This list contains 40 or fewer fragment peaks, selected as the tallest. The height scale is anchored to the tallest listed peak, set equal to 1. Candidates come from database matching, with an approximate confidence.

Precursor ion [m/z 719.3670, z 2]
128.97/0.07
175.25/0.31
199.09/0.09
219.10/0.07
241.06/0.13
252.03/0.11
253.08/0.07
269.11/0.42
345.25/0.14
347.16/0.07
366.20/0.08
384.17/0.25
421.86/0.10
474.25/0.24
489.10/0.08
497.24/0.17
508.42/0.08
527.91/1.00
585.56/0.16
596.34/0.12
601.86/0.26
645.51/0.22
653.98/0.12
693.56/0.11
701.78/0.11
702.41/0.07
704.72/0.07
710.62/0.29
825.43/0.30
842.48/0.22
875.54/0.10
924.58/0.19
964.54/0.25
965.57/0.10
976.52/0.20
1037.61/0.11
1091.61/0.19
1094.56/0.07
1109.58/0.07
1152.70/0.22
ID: MHDIVPRDELGR (0.99)
PTMs: none
Calculated mass: 1436.7194 Da
Intensity explained: 71%
Backbone bonds with an ion: 9 of 11
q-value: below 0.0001
Protein: Fatty acid synthase (MSMEI_4637, I7GCU8)
Taxon: Mycolicibacterium smegmatis
Observed mass: 1436.719 Da
Order not fixed by the main ion series: R7-D8, L10-G11
Peaks accounted for: {"175.25": "y1", "241.06": "a2", "269.11": "b2", "345.25": "y3", "347.16": "b6^2", "366.20": "b3-H2O", "384.17": "b3", "421.86": "y7^2", "474.25": "y4", "497.24": "b4", "527.91": "y9^2", "585.56": "y10^2", "596.34": "b5", "653.98": "y11^2", "710.62": "precursor-H2O^2", "825.43": "y7-NH3", "842.48": "y7", "924.58": "y8-NH3", "964.54": "b8", "965.57": "b8+i", "1037.61": "y9-NH3", "1152.70": "y10-NH3"}

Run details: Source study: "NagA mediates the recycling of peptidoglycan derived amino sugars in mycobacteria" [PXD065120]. The analysed material came from Mycolicibacterium smegmatis. Recorded for this sample: material: whole cells; medium: Middlebrook 7H9; time: mid-exponential phase (OD600 0.8); genotype: wild type. Proteins were subjected to digestion with trypsin. MS instrument: Orbitrap Fusion. Expect fragment mass errors of up to 0.5 m/z.